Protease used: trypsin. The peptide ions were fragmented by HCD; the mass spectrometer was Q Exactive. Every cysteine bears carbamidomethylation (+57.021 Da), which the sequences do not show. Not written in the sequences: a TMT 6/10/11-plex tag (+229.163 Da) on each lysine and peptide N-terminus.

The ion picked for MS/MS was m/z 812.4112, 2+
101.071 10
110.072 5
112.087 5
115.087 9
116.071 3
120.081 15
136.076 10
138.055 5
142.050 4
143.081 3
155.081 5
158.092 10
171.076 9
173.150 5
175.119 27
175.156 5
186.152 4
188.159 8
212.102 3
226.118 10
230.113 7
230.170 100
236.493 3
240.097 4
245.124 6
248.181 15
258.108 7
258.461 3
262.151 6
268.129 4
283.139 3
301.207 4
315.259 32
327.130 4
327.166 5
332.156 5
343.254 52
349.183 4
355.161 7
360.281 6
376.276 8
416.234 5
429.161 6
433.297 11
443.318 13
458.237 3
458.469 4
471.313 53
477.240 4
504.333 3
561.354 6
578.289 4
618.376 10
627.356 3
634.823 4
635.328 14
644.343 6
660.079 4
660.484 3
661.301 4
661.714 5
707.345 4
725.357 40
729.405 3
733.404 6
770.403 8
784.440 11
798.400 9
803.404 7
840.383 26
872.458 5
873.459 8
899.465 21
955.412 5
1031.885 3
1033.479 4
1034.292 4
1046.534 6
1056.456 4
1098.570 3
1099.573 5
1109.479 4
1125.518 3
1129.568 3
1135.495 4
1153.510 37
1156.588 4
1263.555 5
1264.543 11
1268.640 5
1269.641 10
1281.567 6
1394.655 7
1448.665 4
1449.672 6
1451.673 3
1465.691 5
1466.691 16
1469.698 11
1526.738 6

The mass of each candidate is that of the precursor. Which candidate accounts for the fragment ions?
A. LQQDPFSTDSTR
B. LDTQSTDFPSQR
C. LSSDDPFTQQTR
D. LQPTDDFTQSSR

It's D: LQPTDDFTQSSR. Match counts for b and y ions: 5 for A, 3 for B, 3 for C and 16 for D.

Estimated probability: 99%
Identified fragments:
101.071 imm. Q
112.087 imm. R-NH3
120.081 imm. F
158.092 y1-NH3
175.119 y1
212.102 TQ-H2O internal
226.118 QP internal
230.113 TQ internal
230.170 tag ion
245.124 y2-NH3
262.151 y2
315.259 a1
327.166 QPT internal
332.156 y3-NH3
343.254 b1
349.183 y3
429.161 PTDD internal
443.318 a2
471.313 b2
477.240 y4
578.289 y5
707.345 y6-H2O
725.357 y6
784.440 b5
803.404 parent-H2O 2+
840.383 y7
899.465 b6
955.412 y8
1046.534 b7
1056.456 y9
1129.568 b8-H2O
1135.495 y10-H2O
1153.510 y10
1263.555 y11-H2O
1264.543 y11-NH3
1281.567 y11